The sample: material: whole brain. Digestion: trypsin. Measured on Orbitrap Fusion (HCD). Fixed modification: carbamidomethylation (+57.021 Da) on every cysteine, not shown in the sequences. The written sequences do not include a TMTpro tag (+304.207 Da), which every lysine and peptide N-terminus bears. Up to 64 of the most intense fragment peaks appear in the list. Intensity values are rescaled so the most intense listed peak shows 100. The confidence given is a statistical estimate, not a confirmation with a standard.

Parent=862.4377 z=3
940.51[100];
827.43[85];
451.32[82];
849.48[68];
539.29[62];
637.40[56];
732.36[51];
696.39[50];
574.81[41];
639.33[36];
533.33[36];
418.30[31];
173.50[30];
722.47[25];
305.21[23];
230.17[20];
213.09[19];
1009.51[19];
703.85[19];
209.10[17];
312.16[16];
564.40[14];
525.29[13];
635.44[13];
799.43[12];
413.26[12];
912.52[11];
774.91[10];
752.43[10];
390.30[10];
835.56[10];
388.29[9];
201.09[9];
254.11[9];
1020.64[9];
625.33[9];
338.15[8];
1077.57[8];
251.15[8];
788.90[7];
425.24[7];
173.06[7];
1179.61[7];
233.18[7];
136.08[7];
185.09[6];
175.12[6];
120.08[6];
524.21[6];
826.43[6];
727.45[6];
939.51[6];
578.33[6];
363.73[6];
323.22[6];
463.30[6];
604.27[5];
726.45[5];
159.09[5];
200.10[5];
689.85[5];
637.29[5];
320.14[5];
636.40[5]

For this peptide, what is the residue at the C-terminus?
K, lysine.

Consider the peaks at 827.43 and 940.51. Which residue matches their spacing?
Spacing 113.08 -> leucine or isoleucine (L/I), residue mass 113.08.

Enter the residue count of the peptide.
It contains 16 residues.

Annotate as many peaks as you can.
136.08 imm Y; 159.09 imm W; 185.09 internal PD-CO; 201.09 internal AE; 209.10 internal HA; 213.09 internal PD; 251.15 internal LH; 305.21 intact tag; 320.14 internal HAE-H2O; 338.15 internal HAE; 390.30 a1; 418.30 b1; 425.24 y4^2; 451.32 y1; 533.33 b2; 539.29 b6^2; 574.81 b7^2; 637.40 y2; 639.33 b8^2; 696.39 b3; 703.85 b9^2; 732.36 b10^2; 752.43 y3; 788.90 b11^2; 799.43 a4; 827.43 b4; 849.48 y4; 912.52 a5; 940.51 b5; 1009.51 y5; 1077.57 b6; 1179.61 y7

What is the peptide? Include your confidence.
IDYMLHAEEGLCPDWK (confident)